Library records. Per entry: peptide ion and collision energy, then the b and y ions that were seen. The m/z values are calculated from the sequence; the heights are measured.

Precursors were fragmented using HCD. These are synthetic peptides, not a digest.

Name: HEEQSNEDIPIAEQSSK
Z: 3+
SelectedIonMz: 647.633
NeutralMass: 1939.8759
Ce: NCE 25
m/z	相対強度	帰属
234.145	2	y2
396.151	2	b3
427.667	9	b7²⁺
430.230	95	y8²⁺
449.235	3	y4
485.181	11	b8²⁺
486.772	3	y9²⁺
524.210	9	b4
541.723	2	b9²⁺
578.278	4	y5
590.249	2	b10²⁺
611.242	5	b5
649.315	19	y6
725.285	6	b6
762.399	11	y7
854.328	4	b7
859.452	100	y8
969.354	60	b8
972.536	2	y9
1082.438	37	b9
1087.563	3	y10

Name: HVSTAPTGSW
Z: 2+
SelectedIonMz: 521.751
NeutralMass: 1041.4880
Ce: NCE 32
m/z	相対強度	帰属
205.097	100	y1
237.135	52	b2
292.129	43	y2
297.156	3	b6²⁺
324.167	9	b3
347.680	4	b7²⁺
349.151	4	y3
376.190	2	b8²⁺
419.706	2	b9²⁺
425.214	10	b4
450.198	2	y4
496.251	90	b5
547.251	21	y5
593.304	3	b6
618.288	1	y6
694.352	11	b7
751.373	24	b8
838.405	29	b9

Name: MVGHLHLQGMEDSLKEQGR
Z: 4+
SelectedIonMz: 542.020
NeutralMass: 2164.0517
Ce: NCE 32
m/z	相対強度	帰属
175.119	10	y1
231.116	14	b2
232.140	6	y2
309.172	15	y5²⁺
338.173	2	b6²⁺
360.199	20	y3
365.714	5	y6²⁺
394.715	2	b7²⁺
409.230	24	y7²⁺
458.745	2	b8²⁺
466.743	13	y8²⁺
487.255	8	b9²⁺
489.242	47	y4
531.265	8	y9²⁺
538.281	6	b5
543.267	6	y14³⁺
580.961	12	y15³⁺
596.785	7	y10²⁺
617.337	48	y5
625.296	36	y11²⁺
626.648	13	y16³⁺
645.313	2	b17³⁺
645.655	100	y17³⁺
664.321	3	b18³⁺
674.810	8	b12²⁺
675.340	15	b6
678.678	37	y18³⁺
689.325	16	y12²⁺
718.326	3	b13²⁺
730.421	9	y6
745.867	26	y13²⁺
788.424	3	b7
814.396	41	y14²⁺
817.453	14	y7
870.939	17	y15²⁺
916.482	5	b8
932.480	10	y8
973.504	2	b9
1061.522	7	y9
1249.584	7	y11
1377.643	2	y12

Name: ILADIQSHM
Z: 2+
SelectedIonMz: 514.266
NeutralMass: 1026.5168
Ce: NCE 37
m/z	相対強度	帰属
150.058	2	y1
227.175	56	b2
287.117	100	y2
298.213	3	b3
374.149	75	y3
413.239	7	b4
502.208	22	y4
615.292	34	y5
730.319	30	y6
801.356	90	y7
914.440	26	y8

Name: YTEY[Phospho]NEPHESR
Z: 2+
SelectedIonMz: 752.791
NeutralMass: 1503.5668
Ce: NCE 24
m/z	相対強度	帰属
175.119	11	y1
262.151	27	y2
265.118	10	b2
391.194	18	y3
394.161	3	b3
528.253	7	y4
556.214	12	y8²⁺
620.735	52	y9²⁺
625.305	100	y5
637.191	9	b4
671.259	39	y10²⁺
751.233	10	b5
754.348	18	y6
868.391	18	y7
880.276	29	b6
1111.420	23	y8
1114.388	12	b8
1240.463	17	y9
1243.430	18	b9

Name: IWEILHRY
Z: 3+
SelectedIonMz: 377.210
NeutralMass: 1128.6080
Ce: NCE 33
m/z	相対強度	帰属
238.124	14	y3²⁺
294.666	11	y4²⁺
300.171	5	b2
338.182	28	y2
351.208	6	y5²⁺
415.730	4	y6²⁺
429.213	11	b3
475.241	81	y3
508.769	5	y7²⁺
588.325	100	y4
701.409	97	y5
830.452	76	y6

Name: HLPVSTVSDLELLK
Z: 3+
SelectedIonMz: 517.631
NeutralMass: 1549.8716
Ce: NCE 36
m/z	相対強度	帰属
147.113	14	y1
224.139	6	b4²⁺
251.150	100	b2
260.197	19	y2
348.203	5	b3
373.281	19	y3
411.229	1	b8²⁺
447.271	26	b4
502.324	12	y4
534.303	6	b5
615.408	23	y5
635.351	14	b6
730.435	17	y6
734.420	2	b7
817.467	65	y7
916.535	8	y8
936.479	2	b9
1017.583	1	y9
1178.605	1	b11

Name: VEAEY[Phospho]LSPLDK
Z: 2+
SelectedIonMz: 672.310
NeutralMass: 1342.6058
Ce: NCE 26
m/z	相対強度	帰属
147.113	6	y1
229.118	61	b2
262.140	7	y2
300.155	18	b3
375.224	2	y3
429.198	5	b4
472.277	39	y4
522.736	11	y8²⁺
558.255	100	y9²⁺
559.309	28	y5
622.776	12	y10²⁺
785.312	5	b6
872.344	4	b7
915.422	31	y7
969.396	2	b8
1044.465	28	y8
1082.481	10	b9
1115.502	87	y9
1197.508	4	b10
1244.545	5	y10

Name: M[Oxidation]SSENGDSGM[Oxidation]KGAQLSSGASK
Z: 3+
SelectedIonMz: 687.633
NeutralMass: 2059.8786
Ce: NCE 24
m/z	相対強度	帰属
234.145	5	y2
235.075	58	b2
322.107	5	b3
451.149	11	b4
517.285	5	y11²⁺
536.267	21	y6
619.314	11	y13²⁺
642.745	5	b13²⁺
649.352	16	y7
662.830	47	y14²⁺
706.774	5	b14²⁺
720.343	11	y15²⁺
737.241	11	b7
748.854	37	y16²⁺
777.410	16	y8
805.876	58	y17²⁺
870.397	47	y18²⁺
913.913	100	y19²⁺
957.429	32	y20²⁺